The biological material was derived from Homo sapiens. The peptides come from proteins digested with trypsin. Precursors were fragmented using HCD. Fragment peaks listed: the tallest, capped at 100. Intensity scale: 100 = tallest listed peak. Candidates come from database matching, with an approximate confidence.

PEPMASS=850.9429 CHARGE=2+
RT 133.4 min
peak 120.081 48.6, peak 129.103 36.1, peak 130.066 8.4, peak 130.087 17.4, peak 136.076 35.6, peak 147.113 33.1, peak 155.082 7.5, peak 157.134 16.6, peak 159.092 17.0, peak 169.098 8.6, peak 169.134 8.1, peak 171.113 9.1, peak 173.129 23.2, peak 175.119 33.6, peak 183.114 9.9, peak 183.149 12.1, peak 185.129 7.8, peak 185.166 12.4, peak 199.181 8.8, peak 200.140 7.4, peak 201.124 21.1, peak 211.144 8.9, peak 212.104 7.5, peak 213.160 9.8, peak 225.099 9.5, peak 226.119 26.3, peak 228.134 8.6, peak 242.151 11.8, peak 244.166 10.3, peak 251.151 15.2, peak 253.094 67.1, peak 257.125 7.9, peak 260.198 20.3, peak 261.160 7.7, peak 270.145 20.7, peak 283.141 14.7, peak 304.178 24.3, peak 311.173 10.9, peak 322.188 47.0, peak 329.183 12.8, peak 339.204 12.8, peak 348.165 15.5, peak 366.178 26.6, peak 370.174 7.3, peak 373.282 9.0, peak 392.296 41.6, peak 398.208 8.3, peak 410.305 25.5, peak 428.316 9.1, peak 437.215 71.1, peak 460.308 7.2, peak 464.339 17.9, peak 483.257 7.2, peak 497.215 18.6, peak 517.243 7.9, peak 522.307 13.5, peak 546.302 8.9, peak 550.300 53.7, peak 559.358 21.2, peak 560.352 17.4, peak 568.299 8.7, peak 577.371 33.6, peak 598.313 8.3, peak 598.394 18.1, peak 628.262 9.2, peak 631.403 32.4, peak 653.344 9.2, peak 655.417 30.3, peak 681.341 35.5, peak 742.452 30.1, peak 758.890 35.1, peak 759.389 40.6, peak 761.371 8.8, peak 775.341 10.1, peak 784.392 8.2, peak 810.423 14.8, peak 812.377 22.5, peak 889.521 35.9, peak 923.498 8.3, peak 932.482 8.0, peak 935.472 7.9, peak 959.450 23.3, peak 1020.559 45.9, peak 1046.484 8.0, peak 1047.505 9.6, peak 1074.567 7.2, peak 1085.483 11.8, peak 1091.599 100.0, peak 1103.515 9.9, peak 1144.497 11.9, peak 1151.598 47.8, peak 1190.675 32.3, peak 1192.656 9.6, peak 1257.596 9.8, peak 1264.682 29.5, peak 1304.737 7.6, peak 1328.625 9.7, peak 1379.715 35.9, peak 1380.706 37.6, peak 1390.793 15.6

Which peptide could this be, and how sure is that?
AIHDLMMFSGPQILK
Certainty: 0.99

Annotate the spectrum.
Imm-F 120.081 | y1-H2O 129.103 | y1-NH3 130.087 | y1 147.113 | a2 157.134 | b2 185.129 | y2 260.198 | internal GPQ 283.141 | b3-H2O 304.178 | b3 322.188 | internal PQI 339.204 | internal IHD 366.178 | internal SGPQ 370.174 | y3 373.282 | b4 437.215 | a5 522.307 | b5 550.300 | y5 598.394 | a6 653.344 | y6 655.417 | b6 681.341 | y7 742.452 | y13++ 758.890 | y13++ M+1 759.389 | a7 784.392 | b7 812.377 | y8 889.521 | b8 959.450 | y9 1020.559 | b9 1046.484 | b10 1103.515 | y10 1151.598 | y11 1264.682 | b12 1328.625 | y12 1379.715 | y12 M+1 1380.706

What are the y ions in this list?
y1, y2, y3, y5, y6, y7, y8, y9, y10, y11, y12 and y13.

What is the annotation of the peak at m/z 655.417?
m/z 655.417 is due to y6, that is, the last 6 residues (GPQILK), charge 1+.